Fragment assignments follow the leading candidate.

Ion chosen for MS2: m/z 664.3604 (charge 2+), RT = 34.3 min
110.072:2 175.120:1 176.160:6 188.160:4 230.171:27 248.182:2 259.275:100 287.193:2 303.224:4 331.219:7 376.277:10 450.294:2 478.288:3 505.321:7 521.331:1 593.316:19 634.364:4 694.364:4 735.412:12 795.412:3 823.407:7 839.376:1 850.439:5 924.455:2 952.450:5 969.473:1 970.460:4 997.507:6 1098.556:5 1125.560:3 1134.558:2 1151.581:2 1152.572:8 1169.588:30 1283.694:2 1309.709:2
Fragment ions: 230.171 (intact tag), 303.224 (a1), 331.219 (b1), 376.277 (y1), 450.294 (a2), 478.288 (b2), 505.321 (y2), 593.316 (b3), 634.364 (y3), 694.364 (b4), 735.412 (y4), 795.412 (a5), 823.407 (b5), 850.439 (y5), 924.455 (a6), 952.450 (b6), 997.507 (y6)
Interpretation: (+229.16)-TFDTEEK(+229.16) (prob. 99%)
Elemental formula: C53[13C]8H96N10[15N]2O20 | Mass error: -0.8 ppm | Share of listed intensity explained: 42% | Backbone bonds with an ion: 6 of 6 | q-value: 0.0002 | Order taken from the database: none

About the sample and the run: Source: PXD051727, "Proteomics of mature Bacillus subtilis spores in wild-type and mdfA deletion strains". Sample organism: Bacillus subtilis PY79. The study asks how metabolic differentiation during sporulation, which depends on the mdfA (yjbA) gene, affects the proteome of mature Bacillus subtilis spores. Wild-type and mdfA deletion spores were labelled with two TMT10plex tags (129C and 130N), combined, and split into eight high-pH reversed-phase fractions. Conditions of this sample: strain: PY79; material: mature spores; extract: high pH reversed-phase peptide fraction; fraction: 1. The peptides result from digestion with trypsin. The mass spectrometer used for acquisition was Orbitrap Fusion.